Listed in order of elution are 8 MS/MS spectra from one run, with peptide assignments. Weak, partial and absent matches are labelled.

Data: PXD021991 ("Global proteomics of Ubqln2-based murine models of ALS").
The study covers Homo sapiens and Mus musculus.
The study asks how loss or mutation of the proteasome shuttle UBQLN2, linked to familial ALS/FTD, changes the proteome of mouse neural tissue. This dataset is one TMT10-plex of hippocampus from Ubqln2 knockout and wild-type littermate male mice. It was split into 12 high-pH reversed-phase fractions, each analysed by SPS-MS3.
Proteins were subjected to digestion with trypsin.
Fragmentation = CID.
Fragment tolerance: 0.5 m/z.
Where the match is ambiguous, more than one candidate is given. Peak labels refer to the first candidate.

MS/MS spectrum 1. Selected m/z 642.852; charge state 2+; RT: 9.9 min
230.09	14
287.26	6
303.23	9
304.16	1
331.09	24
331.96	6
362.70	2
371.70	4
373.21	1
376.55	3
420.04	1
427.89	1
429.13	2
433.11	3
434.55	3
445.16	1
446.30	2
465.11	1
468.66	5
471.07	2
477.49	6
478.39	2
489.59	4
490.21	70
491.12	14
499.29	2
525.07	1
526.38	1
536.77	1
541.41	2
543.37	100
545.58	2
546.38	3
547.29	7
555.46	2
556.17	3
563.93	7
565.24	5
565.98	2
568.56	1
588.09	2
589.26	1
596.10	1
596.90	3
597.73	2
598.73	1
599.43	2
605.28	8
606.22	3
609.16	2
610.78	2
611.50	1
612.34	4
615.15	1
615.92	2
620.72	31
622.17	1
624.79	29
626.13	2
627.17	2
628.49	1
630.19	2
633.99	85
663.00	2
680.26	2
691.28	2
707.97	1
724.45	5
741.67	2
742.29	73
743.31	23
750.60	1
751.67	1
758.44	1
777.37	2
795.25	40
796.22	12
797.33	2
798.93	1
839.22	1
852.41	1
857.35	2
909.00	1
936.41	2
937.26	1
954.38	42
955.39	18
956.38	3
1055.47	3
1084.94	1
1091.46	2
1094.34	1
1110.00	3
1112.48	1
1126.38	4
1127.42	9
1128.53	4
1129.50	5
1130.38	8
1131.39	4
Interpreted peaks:
433.11,y2
490.21,y3
605.28,y4
742.29,y5
371.70,y5^2
954.38,y7
331.09,b1
543.37,b3
680.26,b4
795.25,b5
936.41,y7-H2O
777.37,b5-H2O
303.23,y4^2 or a1
633.99,prec-H2O^2
491.12,y3+i
606.22,y4+i
743.31,y5+i
796.22,b5+i
937.26,y7-H2O+i
955.39,y7+i
Ranked matches:
  [TMT6plex]-TPN[Deamidated]HDGGK[TMT6plex] | 99%
Mods: a TMT 6/10/11-plex tag on the N-terminus, deamidation on N3 and a TMT 6/10/11-plex tag on K8
Elemental formula: C49[13C]8H91N13[15N]2O18

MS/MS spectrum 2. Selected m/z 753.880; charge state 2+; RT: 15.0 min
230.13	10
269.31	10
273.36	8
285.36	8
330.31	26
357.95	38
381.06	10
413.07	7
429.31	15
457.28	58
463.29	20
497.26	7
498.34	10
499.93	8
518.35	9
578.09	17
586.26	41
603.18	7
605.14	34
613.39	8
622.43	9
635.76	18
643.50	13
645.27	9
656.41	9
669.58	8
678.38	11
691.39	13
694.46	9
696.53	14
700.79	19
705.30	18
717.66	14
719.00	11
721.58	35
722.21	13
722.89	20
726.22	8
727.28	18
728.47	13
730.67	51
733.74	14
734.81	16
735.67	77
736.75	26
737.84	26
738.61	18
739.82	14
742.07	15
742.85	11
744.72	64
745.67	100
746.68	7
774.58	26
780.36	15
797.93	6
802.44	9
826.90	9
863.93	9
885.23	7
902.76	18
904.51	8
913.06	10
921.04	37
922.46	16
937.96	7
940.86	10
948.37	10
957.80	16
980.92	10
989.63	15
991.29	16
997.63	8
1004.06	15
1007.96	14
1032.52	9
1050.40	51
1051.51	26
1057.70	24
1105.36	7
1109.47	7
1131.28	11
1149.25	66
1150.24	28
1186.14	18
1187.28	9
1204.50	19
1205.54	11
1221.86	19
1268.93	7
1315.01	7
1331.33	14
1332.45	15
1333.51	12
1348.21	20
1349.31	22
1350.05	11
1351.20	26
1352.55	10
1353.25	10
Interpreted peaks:
518.35,y4
605.14,y5
921.04,y8
1050.40,y9
1149.25,y10
357.95,b1
457.28,b2
586.26,b3
1204.50,b9
1332.45,b10
413.07,y3-H2O
904.51,y8-NH3
885.23,b6-NH3
429.31,a2
744.72,prec-H2O^2
745.67,prec-NH3^2
1051.51,y9+i
1150.24,y10+i
1205.54,b9+i
1333.51,b10+i
Ranked matches:
  [TMT6plex]-QVQ[Deamidated]GMQSSQQR | 99%
Mods: a TMT 6/10/11-plex tag on the N-terminus and deamidation on Q3
Elemental formula: C57[13C]4H104N19[15N]O22S

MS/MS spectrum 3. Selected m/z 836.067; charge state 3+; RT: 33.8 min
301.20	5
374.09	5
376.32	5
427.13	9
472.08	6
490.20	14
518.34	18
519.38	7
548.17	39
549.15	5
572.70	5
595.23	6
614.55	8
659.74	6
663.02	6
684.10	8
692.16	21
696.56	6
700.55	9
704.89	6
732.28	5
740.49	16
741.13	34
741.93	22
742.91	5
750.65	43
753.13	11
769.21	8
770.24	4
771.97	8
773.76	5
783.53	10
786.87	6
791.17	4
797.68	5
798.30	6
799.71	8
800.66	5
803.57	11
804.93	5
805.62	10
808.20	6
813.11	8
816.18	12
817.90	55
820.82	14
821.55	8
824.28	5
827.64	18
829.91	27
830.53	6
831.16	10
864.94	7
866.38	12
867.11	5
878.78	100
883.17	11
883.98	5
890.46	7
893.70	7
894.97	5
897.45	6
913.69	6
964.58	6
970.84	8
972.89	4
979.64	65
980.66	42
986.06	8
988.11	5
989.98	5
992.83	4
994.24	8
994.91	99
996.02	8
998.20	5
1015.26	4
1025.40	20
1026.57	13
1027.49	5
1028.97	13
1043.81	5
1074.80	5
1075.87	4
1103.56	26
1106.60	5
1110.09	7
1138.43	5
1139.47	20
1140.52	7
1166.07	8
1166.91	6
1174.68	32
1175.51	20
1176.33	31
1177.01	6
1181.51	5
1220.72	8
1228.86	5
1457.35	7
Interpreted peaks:
376.32,y1
548.17,y3
750.65,y5
1025.40,y7
897.45,y15^2
994.91,y17^2
1074.80,y18^2
301.20,b1
518.34,b3
741.13,b13^2
820.82,b14^2
878.78,b15^2
979.64,b17^2
866.38,b7-NH3
490.20,a3
829.91,prec-H2O^3
519.38,b3+i
549.15,y3+i
1026.57,y7+i
Ranked matches:
  [TMT6plex]-AGC[Carbamidomethyl]PPGNPTAGRN[Deamidated]C[Carbamidomethyl]DSDATK[TMT6plex] picked at isotope +1 | 60%
  [TMT6plex]-AGC[Carbamidomethyl]PPGN[Deamidated]PTAGRNC[Carbamidomethyl]DSDATK[TMT6plex] picked at isotope +1 | 30%
From protein: Tryptophan--tRNA ligase, cytoplasmic (Wars1, P32921)

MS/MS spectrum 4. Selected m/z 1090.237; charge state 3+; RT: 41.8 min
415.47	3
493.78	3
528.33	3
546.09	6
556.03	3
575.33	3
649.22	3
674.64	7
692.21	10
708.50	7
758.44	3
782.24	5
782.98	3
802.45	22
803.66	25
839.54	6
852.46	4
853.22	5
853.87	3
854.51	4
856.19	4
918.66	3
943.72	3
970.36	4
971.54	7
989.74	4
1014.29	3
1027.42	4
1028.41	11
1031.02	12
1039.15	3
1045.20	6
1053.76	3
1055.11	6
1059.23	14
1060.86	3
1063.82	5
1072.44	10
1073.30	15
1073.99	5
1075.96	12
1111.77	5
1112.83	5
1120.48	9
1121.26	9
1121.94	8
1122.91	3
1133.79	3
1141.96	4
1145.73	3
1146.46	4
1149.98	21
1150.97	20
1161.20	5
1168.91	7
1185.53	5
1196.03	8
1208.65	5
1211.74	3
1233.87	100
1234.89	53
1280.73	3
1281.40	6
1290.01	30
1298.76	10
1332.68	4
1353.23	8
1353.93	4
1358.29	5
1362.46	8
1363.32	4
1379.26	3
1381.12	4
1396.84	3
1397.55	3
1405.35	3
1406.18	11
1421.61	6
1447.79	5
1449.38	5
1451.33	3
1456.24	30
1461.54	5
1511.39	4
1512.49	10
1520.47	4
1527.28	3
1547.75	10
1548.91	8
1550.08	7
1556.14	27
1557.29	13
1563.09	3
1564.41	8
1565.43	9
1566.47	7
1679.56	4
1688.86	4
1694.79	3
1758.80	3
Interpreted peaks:
708.50,y7
1072.44,y21^2
1121.26,y22^2
1149.98,y23^2
1233.87,y25^2
1405.35,y28^2
802.45,b5
1027.42,b8
1280.73,b23^2
1406.18,b26^2
1547.75,b29^2
528.33,b3-H2O
Ranked matches:
  [TMT6plex]-QTSQQPAGPPAQQRPPPQGGPPQPGPGPQR picked at isotope +1 | 45%
  [TMT6plex]-QTSQQPAGPPAQ[Deamidated]QRPPPQGGPPQPGPGPQR | 15%
  [TMT6plex]-QTSQQPAGPPAQQRPPPQ[Deamidated]GGPPQPGPGPQR | 10%
  [TMT6plex]-QTSQQPAGPPAQQ[Deamidated]RPPPQGGPPQPGPGPQR | 5%

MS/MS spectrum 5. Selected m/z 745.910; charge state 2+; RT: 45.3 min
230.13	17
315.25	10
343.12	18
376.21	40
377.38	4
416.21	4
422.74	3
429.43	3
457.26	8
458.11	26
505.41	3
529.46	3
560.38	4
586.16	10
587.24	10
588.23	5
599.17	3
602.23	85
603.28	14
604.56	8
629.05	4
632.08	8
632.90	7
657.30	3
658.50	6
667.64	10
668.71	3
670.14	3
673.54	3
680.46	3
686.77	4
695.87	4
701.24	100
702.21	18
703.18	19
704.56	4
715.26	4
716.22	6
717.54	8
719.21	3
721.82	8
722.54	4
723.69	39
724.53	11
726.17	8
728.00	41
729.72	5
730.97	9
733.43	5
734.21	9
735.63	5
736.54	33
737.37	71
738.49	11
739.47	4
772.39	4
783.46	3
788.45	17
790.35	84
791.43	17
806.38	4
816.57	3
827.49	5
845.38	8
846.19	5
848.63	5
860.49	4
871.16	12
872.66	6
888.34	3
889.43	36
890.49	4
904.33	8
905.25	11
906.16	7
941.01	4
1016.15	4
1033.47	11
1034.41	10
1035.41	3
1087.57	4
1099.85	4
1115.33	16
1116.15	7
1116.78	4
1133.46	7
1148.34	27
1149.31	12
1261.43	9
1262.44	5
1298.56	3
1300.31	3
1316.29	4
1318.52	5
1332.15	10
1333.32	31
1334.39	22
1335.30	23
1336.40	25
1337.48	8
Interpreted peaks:
376.21,y1
602.23,y3
703.18,y4
790.35,y5
905.25,y6
1148.34,y8
343.12,b1
457.26,b2
586.16,b3
701.24,b4
788.45,b5
889.43,b6
1115.33,b8
772.39,y5-H2O
888.34,y6-NH3
315.25,a1
736.54,prec-H2O^2
377.38,y1+i
603.28,y3+i
702.21,b4+i
791.43,y5+i
890.49,b6+i
906.16,y6+i
1116.15,b8+i
1149.31,y8+i
Ranked matches:
  [TMT6plex]-LNEN[Deamidated]STPEK[TMT6plex] | 70%
  [TMT6plex]-LN[Deamidated]ENSTPEK[TMT6plex] | 25%

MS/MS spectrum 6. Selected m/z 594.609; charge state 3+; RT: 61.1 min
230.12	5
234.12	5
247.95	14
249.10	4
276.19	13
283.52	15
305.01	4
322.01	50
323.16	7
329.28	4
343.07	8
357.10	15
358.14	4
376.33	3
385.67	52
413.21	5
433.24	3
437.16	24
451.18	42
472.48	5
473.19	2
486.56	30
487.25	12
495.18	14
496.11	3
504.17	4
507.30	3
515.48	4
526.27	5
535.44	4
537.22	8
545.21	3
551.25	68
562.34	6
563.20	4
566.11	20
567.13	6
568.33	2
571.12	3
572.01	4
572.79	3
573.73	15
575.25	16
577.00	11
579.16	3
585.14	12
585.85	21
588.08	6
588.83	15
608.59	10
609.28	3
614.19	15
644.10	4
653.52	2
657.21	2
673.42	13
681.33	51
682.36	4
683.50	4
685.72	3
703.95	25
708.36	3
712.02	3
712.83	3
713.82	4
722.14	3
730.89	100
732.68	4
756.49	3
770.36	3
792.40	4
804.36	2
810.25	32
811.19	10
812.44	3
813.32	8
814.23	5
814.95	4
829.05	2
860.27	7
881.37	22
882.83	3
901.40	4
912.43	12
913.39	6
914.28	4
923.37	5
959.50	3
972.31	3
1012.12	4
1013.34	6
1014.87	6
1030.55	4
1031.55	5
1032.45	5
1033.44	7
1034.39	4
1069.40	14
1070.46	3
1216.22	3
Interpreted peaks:
322.01,y2
437.16,y3
566.11,y4
681.33,y5
810.25,y6
881.37,y7
1069.40,y9
712.83,y12^2
495.18,b2
247.95,b2^2
357.10,b4^2
770.36,b5
385.67,b5^2
901.40,b6
451.18,b6^2
972.31,b7
486.56,b7^2
551.25,b8^2
673.42,b10^2
730.89,b11^2
703.95,y12-H2O^2
283.52,b3^2 or y4^2
608.59,y10^2 or b9^2
588.83,prec-H2O^3
496.11,b2+i
567.13,y4+i
682.36,y5+i
811.19,y6+i
1070.46,y9+i
Ranked matches:
  [TMT6plex]-QHAFGMAEN[Deamidated]EDFR | 65%

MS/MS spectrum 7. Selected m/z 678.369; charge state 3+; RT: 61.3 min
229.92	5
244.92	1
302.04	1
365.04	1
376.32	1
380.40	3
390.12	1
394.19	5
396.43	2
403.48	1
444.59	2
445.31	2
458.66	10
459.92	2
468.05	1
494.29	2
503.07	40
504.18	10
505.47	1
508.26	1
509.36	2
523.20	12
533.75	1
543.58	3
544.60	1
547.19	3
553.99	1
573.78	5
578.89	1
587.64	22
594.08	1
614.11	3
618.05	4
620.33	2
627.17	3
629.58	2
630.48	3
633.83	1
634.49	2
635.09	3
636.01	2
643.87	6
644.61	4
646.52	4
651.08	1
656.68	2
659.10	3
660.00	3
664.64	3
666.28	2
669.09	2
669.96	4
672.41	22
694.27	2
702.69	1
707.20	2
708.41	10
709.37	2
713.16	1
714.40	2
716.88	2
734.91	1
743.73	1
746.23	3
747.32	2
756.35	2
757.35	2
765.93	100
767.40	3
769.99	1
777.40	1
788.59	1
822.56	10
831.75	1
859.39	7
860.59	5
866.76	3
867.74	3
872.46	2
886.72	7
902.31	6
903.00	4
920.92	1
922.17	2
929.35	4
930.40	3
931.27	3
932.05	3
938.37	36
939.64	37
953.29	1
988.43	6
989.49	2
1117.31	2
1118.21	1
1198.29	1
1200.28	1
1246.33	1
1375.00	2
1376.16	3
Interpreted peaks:
503.07,y4
746.23,y6
859.39,y7
988.43,y8
1117.31,y9
866.76,y12^2
394.19,b3^2
458.66,b4^2
523.20,b5^2
587.64,b6^2
708.41,b8^2
765.93,b9^2
822.56,b10^2
630.48,a2
672.41,prec-H2O^3
504.18,y4+i
860.59,y7+i
989.49,y8+i
1118.21,y9+i
Ranked matches:
  [TMT6plex]-AK[TMT6plex]EEQ[Deamidated]ELQDIQSR | 60%
  [TMT6plex]-AK[TMT6plex]EEQELQ[Deamidated]DIQSR | 40%

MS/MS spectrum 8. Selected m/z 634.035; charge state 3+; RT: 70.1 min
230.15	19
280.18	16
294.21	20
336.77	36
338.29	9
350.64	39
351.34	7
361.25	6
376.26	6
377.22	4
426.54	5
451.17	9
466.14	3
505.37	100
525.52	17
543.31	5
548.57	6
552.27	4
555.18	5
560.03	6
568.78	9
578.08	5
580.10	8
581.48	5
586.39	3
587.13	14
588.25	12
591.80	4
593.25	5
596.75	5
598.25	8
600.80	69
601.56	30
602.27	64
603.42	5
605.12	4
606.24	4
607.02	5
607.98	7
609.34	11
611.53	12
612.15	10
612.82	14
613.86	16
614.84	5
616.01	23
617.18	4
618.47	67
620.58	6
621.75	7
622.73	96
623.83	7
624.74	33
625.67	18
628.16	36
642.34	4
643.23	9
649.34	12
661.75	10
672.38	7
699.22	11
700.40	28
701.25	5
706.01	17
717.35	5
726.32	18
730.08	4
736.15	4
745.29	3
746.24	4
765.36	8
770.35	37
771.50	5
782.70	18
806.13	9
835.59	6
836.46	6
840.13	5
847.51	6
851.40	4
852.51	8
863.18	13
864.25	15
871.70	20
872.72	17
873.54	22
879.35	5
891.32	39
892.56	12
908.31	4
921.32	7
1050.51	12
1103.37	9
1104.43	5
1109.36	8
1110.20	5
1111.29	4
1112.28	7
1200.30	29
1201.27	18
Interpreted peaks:
361.25,y3
717.35,y6
891.32,y8
1103.37,y10
552.27,y10^2
1200.30,y11
600.80,y11^2
587.13,b1
294.21,b1^2
700.40,b2
350.64,b2^2
505.37,b5^2
649.34,b8^2
706.01,b9^2
770.35,b10^2
672.38,a2
628.16,prec-H2O^3
701.25,b2+i
1104.43,y10+i
1201.27,y11+i
Ranked matches:
  [TMT6plex]-K[TMT6plex]IPPN[Deamidated]SSNLEVSR | 98%
Mods: a TMT 6/10/11-plex tag on the N-terminus, a TMT 6/10/11-plex tag on K1 and deamidation on N5
Elemental formula: C77[13C]8H144N20[15N]2O26
From protein: Ermin (Ermn, Q5EBJ4)